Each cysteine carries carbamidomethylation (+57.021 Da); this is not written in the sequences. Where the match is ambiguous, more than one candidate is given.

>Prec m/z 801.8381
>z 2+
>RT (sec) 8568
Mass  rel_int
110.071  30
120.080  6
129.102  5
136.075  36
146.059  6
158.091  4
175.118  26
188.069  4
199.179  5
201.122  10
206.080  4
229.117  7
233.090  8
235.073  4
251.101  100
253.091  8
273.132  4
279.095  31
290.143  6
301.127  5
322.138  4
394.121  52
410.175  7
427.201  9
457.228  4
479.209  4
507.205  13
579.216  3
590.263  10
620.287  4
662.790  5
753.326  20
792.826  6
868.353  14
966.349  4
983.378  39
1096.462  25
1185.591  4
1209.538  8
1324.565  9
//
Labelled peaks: y_1+ 175.118, y_2+ 290.143, y_3+ 427.201, y_4+ 590.263, y_5+ 753.326, y_6+ 868.353, y_7+ 983.378, y_8+ 1096.462, y_9+ 1209.538, y_10+ 1324.565, y_10++ 662.790, b_2+ 279.095, b_3+ 394.121, b_4+ 507.205, b_5+ 620.287, y_1-NH3+ 158.091, y_3-NH3+ 410.175, y_7-NH3+ 966.349, a_2+ 251.101, a_4+ 479.209, p-H2O++ 792.826, internal DL-CO 201.122, internal DL 229.117, internal HD 253.091, internal YH-CO 273.132, internal YH 301.127, internal DLLD 457.228, internal DYYH 579.216, imm(H) 110.071, imm(Y) 136.075
Possible peptides:
1) DYDLLDDYYHDR (0.99)
Formula: C71H95N17O26
Matched intensity: 91%
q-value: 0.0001
Neutral mass: 1601.662 Da

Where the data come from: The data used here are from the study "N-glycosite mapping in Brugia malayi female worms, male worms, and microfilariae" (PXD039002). Organism: Brugia malayi. The sample: material: whole worms; time: adult male; treatment: PNGase F deglycosylation in 18O water; extract: total tryptic peptides (no enrichment). The proteins had been digested by trypsin. The mass spectrometer used for acquisition was Q Exactive.